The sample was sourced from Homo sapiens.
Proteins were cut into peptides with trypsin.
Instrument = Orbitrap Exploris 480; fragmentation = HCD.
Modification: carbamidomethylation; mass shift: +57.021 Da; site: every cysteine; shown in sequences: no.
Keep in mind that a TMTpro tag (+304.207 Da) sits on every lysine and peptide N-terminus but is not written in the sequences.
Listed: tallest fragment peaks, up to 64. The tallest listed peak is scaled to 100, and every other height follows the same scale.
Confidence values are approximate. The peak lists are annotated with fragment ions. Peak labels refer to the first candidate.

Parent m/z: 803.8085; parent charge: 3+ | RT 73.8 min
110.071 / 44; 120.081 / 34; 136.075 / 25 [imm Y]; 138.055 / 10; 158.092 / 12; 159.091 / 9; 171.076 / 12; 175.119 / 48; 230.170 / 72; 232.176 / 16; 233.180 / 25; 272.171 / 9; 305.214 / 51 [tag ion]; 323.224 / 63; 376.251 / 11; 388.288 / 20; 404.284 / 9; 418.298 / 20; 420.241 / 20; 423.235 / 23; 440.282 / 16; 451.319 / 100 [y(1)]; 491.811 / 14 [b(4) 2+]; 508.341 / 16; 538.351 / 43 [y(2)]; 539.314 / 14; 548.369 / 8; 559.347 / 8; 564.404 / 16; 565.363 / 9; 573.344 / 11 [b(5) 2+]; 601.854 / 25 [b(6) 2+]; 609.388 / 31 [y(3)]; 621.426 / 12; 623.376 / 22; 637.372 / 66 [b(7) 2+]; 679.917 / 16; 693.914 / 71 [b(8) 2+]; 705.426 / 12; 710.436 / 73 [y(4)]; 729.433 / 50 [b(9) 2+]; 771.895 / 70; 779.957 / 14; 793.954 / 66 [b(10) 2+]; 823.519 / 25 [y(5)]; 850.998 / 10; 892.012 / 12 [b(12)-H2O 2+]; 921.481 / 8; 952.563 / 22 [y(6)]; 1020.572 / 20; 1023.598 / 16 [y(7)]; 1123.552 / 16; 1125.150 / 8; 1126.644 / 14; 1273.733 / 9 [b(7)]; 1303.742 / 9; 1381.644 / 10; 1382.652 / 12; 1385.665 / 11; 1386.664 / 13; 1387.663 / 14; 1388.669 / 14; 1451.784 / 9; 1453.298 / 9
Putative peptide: KTGSYGALAEITASK
Estimated confidence: 99%
Chemical formula: C89[13C]21H184N20[15N]6O32; Share of listed intensity explained: 45%; Bonds covered: 11 of 14; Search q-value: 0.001; Source protein: Protein phosphatase 1 regulatory subunit 12A (PPP1R12A, O14974); Residues: 442-456; Organism: Homo sapiens; Measured neutral mass: 2408.404 Da; Residues whose order the peaks leave open: K1-S4